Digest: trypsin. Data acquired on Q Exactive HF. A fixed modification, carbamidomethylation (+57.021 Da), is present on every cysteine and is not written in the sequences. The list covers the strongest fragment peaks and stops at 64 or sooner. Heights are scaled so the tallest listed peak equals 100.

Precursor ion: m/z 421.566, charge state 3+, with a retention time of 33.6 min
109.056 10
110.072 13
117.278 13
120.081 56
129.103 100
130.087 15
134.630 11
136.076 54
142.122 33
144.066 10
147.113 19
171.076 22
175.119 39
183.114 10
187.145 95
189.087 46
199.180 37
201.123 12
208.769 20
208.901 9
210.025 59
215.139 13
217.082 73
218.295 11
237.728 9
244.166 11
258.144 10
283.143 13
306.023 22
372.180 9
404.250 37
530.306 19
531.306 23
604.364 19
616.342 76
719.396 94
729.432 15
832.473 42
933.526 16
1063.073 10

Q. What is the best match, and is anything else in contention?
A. ITDTLDSIKEK, probability 99%

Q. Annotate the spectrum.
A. 129.103 = y1-H2O+, 187.145 = a2+, 719.396 = y6+, 832.473 = y7+, 404.250 = y3+, 147.113 = y1+, 604.364 = y5+, 933.526 = y8+, 130.087 = y1-NH3+, 215.139 = b2+, 258.144 = y2-H2O+

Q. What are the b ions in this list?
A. b2.

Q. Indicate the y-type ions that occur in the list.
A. y1, y3, y5, y6, y7 and y8.